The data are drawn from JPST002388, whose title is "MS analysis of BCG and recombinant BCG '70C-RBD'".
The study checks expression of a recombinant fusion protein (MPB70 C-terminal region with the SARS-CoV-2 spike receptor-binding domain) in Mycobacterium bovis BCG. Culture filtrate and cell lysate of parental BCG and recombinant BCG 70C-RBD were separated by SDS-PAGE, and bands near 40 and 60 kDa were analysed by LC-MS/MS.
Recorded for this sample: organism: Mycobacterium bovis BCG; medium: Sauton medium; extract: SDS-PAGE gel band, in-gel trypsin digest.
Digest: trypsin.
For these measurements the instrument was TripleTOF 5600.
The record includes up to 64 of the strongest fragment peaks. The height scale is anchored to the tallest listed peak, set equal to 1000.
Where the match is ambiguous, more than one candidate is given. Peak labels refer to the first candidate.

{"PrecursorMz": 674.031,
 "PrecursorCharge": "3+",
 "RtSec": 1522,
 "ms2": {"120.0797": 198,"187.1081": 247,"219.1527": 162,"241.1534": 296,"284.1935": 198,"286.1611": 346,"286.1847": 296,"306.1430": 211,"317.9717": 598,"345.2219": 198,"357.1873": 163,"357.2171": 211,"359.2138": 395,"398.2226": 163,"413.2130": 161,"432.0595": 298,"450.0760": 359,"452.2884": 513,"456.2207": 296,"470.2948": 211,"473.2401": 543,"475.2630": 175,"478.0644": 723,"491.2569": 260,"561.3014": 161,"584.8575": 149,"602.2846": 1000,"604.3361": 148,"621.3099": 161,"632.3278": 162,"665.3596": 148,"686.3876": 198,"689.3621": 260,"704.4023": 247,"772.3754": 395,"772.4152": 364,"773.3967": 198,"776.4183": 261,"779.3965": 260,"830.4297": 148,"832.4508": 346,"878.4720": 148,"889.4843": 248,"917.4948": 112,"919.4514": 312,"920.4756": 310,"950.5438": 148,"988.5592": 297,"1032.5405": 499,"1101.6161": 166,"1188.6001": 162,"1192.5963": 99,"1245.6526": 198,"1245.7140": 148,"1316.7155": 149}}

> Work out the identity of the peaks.
359.2138: y3 +PSR, 473.2401: y4 +N, 602.2846: y5 +E, 772.3754: y7 +VA, 919.4514: y8 +F, 1032.5405: y9 +L, 1188.6001: y11 +GV, 1245.6526: y12 +G, 1316.7155: y13 +A, 917.4948: y18++, 187.1081: b2 +SV, 286.1847: b3 +V, 357.2171: b4 +A, 470.2948: b5 +L, 704.4023: b7 +AY, 832.4508: b9 +AG, 889.4843: b10 +G, 988.5592: b11 +V, 1101.6161: b12 +L, 456.2207: y4-NH3, 452.2884: b5-H2O, 686.3876: b7-H2O, 284.1935: int(VAL), 306.1430: int(AYA), 120.0797: F immonium

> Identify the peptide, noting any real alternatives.
SVVALAYAGGVLFVAENPSR (99%)

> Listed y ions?
y3, y4, y5, y7, y8, y9, y11, y12, y13 and y18.

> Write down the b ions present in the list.
b2, b3, b4, b5, b7, b9, b10, b11 and b12.

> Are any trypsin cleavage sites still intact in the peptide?
Missed cleavages: none.

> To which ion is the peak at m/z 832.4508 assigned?
m/z 832.4508 = b9; the first 9 residues (SVVALAYAG), charge 1+.